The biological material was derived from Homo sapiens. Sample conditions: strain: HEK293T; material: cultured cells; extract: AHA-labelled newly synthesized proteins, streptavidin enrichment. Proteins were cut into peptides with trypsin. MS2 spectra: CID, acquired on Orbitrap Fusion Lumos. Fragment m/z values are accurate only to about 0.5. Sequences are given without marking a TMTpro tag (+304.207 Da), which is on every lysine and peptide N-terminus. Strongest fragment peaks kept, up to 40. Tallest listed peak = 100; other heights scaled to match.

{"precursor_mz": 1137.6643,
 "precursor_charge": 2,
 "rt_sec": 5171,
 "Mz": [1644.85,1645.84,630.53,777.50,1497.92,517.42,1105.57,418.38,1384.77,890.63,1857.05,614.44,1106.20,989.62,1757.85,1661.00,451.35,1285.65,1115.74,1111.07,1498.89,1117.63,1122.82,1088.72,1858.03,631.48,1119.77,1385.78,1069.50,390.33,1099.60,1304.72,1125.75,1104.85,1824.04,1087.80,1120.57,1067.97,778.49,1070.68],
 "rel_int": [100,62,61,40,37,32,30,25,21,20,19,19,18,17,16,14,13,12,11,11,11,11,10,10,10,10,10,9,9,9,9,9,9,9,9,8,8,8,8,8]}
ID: IVIPNEESVVIYYK
ID confidence: very strong, 99%
Mods: only the fixed ones
Chemical formula: C95[13C]14H174N18[15N]4O29
Theoretical neutral mass: 2273.3168 Da
Intensity explained: 77%
Cleavages seen: 11 of 13
What each peak is:
m/z 390.33: a1
m/z 418.38: b1
m/z 451.35: y1
m/z 517.42: b2
m/z 614.44: y2
m/z 630.53: b3
m/z 631.48: b3 13C
m/z 777.50: y3
m/z 778.49: y3 13C
m/z 890.63: y4
m/z 989.62: y5
m/z 1088.72: y6
m/z 1099.60: b7
m/z 1285.65: b9
m/z 1304.72: y8
m/z 1384.77: b10
m/z 1385.78: b10 13C
m/z 1497.92: b11
m/z 1498.89: b11 13C
m/z 1644.85: y11
m/z 1645.84: y11 13C
m/z 1661.00: b12
m/z 1824.04: b13
m/z 1857.05: y13
m/z 1858.03: y13 13C